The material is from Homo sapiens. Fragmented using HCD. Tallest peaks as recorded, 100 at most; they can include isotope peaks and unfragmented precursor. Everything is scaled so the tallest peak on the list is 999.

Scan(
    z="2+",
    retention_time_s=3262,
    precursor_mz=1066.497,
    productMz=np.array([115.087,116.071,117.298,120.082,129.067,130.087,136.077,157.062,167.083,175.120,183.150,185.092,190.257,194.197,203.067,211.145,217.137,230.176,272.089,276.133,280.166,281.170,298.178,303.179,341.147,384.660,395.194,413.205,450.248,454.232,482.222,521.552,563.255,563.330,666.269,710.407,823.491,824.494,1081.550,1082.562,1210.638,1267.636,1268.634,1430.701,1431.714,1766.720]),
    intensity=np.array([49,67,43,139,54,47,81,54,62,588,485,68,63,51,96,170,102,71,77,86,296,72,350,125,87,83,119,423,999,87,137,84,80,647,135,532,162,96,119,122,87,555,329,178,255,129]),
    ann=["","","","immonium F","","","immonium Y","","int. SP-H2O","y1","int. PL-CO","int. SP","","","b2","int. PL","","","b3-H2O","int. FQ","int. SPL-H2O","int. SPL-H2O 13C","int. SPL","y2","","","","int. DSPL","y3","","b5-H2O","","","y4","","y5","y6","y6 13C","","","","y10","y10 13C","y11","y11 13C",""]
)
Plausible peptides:
#1 SDSPLSDYGEEELFIFQR (99%)
PTMs: none
Elemental formula: C95H138N22O34
Cleavages seen: 9 of 17
Precursor neutral mass: 2130.979 Da